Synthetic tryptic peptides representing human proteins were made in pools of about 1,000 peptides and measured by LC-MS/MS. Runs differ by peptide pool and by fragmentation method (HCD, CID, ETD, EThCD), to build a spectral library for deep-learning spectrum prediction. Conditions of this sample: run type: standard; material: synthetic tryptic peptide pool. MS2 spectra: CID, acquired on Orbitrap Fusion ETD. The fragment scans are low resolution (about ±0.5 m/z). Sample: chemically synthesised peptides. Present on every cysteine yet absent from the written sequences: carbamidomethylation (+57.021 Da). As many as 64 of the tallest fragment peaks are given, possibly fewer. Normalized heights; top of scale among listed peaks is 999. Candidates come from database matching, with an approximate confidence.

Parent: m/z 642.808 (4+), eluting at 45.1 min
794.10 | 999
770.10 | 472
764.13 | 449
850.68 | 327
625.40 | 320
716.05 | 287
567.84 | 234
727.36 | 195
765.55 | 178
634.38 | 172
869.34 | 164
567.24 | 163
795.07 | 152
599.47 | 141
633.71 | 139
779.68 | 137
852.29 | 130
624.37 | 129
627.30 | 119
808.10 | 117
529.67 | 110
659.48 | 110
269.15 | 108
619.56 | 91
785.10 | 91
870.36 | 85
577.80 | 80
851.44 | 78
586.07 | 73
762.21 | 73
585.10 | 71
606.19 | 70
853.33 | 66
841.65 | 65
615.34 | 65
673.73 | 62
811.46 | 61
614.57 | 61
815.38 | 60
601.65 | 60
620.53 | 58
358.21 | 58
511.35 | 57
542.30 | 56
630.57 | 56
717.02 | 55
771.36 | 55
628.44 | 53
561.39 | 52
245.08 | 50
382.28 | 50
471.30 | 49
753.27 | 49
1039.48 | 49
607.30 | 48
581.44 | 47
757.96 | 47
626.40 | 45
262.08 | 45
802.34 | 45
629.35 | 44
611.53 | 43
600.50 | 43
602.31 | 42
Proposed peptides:
* FNQCYGVLGVLDHLHGTDTM[+15.9949]FK | 99%
PTMs: oxidation on M20
Molecular formula: C114H170N30O34S2
Calculated monoisotopic mass: 2567.1937 Da
Bonds covered: 10 of 21
Order not shown by the fragments: F1-N2, C4-Y5, G6-V7, D12-H15, G16-D18, T19-K22
Peak labels:
m/z 794.10: y(14)(2+)
m/z 770.10: b(6) or y(20)(3+)
m/z 850.68: y(15)(2+)
m/z 716.05: y(12)(2+)
m/z 727.36: y(19)(3+)
m/z 765.55: y(13)(2+)
m/z 869.34: b(7)
m/z 852.29: b(7)-17
m/z 808.10: y(21)(3+) or b(21)(3+)
m/z 529.67: y(14)(3+)
m/z 659.48: y(11)(2+)
m/z 619.56: y(17)(3+)
m/z 785.10: y(14)-18(2+)
m/z 870.36: b(7) isotope
m/z 853.33: b(7)-17 isotope
m/z 815.38: y(7)
m/z 542.30: y(4)
m/z 245.08: b(2)-17
m/z 1039.48: b(9)
m/z 262.08: b(2)